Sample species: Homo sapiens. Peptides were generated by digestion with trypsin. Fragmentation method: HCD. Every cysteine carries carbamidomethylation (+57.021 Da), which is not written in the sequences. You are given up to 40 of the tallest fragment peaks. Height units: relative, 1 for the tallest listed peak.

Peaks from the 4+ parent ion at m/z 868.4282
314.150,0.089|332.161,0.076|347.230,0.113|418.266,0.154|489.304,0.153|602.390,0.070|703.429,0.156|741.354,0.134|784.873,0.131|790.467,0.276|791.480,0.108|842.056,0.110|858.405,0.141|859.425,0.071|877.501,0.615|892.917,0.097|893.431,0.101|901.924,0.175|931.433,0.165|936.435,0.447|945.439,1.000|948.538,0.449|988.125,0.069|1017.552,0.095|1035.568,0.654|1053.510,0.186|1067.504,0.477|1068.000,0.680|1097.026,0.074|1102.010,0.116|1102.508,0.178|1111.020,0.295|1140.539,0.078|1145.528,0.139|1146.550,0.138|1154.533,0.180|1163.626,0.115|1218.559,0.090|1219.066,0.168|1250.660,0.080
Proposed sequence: SLTRTEETMRFESFSSPFSSQSASSTLAALSK
Est. probability: 0.99
PTMs: none
Elemental formula: C148H236N40O54S
Precursor mass error: +4.8 ppm
Matched intensity: 87%
Observed mass: 3469.684 Da
Order taken from the database: S1-E12, P17-F18, L30-K32
Labelled peaks: int. SPF-H2O at 314.150 | int. SPF at 332.161 | y3 at 347.230 | y4 at 418.266 | y5 at 489.304 | y6 at 602.390 | y7 at 703.429 | b12^2 at 741.354 | b13^2 at 784.873 | y8 at 790.467 | b14^2 at 858.405 | y9 at 877.501 | b15-H2O^2 at 892.917 | b15^2 at 901.924 | b16-H2O^2 at 936.435 | b16^2 at 945.439 | y10 at 948.538 | y11-H2O at 1017.552 | y11 at 1035.568 | b18^2 at 1067.504 | b18^2 13C at 1068.000 | b19-H2O^2 at 1102.010 | b19-NH3^2 at 1102.508 | b19^2 at 1111.020 | b20-H2O^2 at 1145.528 | b20^2 at 1154.533 | y12 at 1163.626 | b21^2 at 1218.559 | b21^2 13C at 1219.066 | y13 at 1250.660